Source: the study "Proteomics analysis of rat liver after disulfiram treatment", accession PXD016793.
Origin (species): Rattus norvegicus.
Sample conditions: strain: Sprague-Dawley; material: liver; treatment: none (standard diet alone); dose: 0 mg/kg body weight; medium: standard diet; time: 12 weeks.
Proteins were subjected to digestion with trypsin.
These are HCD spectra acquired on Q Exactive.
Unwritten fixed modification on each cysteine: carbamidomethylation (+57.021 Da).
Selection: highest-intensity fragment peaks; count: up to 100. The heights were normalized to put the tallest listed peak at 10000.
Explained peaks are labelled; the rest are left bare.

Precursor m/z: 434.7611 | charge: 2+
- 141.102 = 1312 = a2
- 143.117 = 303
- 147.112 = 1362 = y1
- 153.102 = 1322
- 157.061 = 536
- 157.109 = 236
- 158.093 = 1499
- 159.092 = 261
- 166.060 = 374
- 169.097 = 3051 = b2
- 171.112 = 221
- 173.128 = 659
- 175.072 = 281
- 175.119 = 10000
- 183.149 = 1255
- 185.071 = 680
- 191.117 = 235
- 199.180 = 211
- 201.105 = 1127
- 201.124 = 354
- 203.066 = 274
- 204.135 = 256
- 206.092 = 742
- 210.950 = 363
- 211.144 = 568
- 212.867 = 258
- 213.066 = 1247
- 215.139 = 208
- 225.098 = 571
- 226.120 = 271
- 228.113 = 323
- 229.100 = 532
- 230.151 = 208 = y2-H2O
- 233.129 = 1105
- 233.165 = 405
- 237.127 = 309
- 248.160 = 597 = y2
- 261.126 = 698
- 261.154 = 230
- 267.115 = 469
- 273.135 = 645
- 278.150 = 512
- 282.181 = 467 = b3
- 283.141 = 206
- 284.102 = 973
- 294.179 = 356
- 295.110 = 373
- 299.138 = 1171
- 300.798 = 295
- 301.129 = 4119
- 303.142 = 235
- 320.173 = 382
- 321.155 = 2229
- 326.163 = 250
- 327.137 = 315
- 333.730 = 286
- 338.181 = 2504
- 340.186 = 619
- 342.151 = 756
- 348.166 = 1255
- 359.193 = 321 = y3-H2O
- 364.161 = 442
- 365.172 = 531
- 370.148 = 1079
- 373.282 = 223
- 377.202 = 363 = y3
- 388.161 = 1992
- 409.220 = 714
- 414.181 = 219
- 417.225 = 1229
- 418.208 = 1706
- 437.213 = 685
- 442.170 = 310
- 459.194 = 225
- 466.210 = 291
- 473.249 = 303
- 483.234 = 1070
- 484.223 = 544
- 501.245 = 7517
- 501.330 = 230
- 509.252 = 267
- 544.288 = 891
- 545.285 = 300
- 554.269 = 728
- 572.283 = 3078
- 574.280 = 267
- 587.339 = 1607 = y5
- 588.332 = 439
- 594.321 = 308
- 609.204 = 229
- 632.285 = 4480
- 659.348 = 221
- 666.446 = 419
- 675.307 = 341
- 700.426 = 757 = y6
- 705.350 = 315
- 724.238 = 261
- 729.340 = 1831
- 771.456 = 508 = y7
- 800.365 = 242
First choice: PALPLETK (likely)
Neutral mass: 867.508 Da